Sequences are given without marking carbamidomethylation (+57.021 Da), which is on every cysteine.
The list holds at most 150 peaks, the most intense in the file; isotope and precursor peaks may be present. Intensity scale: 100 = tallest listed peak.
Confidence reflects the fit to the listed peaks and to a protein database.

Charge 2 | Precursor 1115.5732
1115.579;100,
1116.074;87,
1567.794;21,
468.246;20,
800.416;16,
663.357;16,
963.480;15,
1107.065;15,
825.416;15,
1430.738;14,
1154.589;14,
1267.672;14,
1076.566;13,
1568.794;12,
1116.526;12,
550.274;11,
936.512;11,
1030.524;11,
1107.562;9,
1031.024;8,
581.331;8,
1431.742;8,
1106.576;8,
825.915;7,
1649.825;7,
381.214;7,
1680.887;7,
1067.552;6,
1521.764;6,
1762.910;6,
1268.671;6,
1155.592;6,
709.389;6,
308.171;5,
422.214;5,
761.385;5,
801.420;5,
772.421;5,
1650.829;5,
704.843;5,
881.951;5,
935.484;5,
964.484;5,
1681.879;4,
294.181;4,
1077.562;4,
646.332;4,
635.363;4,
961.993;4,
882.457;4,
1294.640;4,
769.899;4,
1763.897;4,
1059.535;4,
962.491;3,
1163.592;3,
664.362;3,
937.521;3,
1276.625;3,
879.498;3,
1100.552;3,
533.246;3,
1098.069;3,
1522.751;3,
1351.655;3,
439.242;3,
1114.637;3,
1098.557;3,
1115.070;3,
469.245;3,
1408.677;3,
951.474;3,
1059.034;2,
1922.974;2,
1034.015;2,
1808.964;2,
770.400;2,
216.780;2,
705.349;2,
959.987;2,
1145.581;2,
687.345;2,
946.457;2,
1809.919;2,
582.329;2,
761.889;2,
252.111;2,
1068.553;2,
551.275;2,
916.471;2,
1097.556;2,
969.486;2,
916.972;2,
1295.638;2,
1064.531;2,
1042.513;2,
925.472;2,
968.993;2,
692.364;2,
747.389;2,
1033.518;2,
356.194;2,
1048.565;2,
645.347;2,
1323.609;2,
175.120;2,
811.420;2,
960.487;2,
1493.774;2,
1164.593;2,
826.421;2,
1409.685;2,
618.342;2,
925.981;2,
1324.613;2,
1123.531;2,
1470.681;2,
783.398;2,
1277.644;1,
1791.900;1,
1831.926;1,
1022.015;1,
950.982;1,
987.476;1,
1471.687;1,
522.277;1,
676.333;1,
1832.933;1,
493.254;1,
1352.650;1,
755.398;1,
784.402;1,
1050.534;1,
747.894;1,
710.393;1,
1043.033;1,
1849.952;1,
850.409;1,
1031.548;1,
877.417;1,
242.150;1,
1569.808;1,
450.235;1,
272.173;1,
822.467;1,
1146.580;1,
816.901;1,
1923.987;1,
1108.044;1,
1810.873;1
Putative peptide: LGHNQLHYLSMGGLQISSFK
Conf.: 0.99
Mods: none; Molecular formula: C100H156N28O28S; Calculated monoisotopic mass: 2229.1365 Da; Precursor error: -2.1 ppm; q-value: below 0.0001; From protein: Galectin-2 (Lgals2, Q9CQW5); Neutral mass: 2229.132 Da; Residues the ladder does not order: none
Matched peaks: 242.150 int QL, 252.111 int HN, 294.181 y2+, 308.171 b3+, 356.194 int NQL, 381.214 y3+, 422.214 b4+, 450.235 y4-H2O+, 468.246 y4+, 469.245 y4+ isotope, 493.254 int HNQL, 522.277 a5+, 533.246 b5-NH3+, 550.274 b5+, 551.275 b5+ isotope, 581.331 y5+, 582.329 y5+ isotope, 635.363 a6+, 645.347 b6-H2O+, 646.332 b6-NH3+, 663.357 b6+, 664.362 b6+ isotope, 676.333 b12++, 692.364 y6-NH3+, 704.843 b13++, 705.349 b13++ isotope, 709.389 y6+, 710.393 y6+ isotope, 761.385 b14++, 761.889 b14++ isotope, 772.421 a7+, 783.398 b7-NH3+, 784.402 b7-NH3+ isotope, 800.416 b7+, 801.420 b7+ isotope, 816.901 b15-NH3++, 822.467 y7+, 825.416 b15++, 825.915 b15++ isotope, 826.421 b15++ 2nd isotope, 879.498 y8+, 881.951 b16++, 882.457 b16++ isotope, 916.471 b17-H2O++, 916.972 b17-H2O++ isotope, 925.472 b17++, 925.981 b17++ isotope, 935.484 a8+, 936.512 y9+, 937.521 y9+ isotope, 946.457 b8-NH3+, 959.987 b18-H2O++, 960.487 b18-H2O++ isotope, 961.993 y17++, 962.491 y17++ isotope, 963.480 b8+, 964.484 b8+ isotope, 968.993 b18++, 969.486 b18++ isotope, 1022.015 y18-NH3++, 1030.524 y18++, 1031.024 y18++ isotope, 1033.518 b19-H2O++, 1034.015 b19-H2O++ isotope, 1042.513 b19++, 1048.565 a9+, 1050.534 y10-NH3+, 1059.034 y19++, 1059.535 y19++ isotope, 1067.552 y10+, 1068.553 y10+ isotope, 1076.566 b9+, 1077.562 b9+ isotope, 1106.576 p-H2O++, 1107.065 p-NH3++, 1107.562 p-NH3++ isotope, 1115.579 p++, 1116.074 p++ isotope, 1145.581 b10-H2O+, 1146.580 b10-H2O+ isotope, 1154.589 y11+, 1155.592 y11+ isotope, 1163.592 b10+, 1164.593 b10+ isotope, 1267.672 y12+, 1268.671 y12+ isotope, 1276.625 b11-H2O+, 1294.640 b11+, 1295.638 b11+ isotope, 1351.655 b12+, 1352.650 b12+ isotope, 1408.677 b13+, 1409.685 b13+ isotope, 1430.738 y13+, 1431.742 y13+ isotope, 1493.774 a14+, 1521.764 b14+, 1567.794 y14+, 1568.794 y14+ isotope, 1569.808 y14+ 2nd isotope, 1649.825 b15+, 1650.829 b15+ isotope, 1680.887 y15+, 1681.879 y15+ isotope, 1762.910 b16+, 1791.900 y16-NH3+, 1831.926 b17-H2O+, 1832.933 b17-H2O+ isotope, 1849.952 b17+, 1922.974 y17+, 1923.987 y17+ isotope

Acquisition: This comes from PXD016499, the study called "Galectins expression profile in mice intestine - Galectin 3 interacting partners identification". The sample material stems from Mus musculus. The sample: strain: C57BL/6; material: jejunum enterocytes. Digestion enzyme: trypsin. Dissociation method: HCD.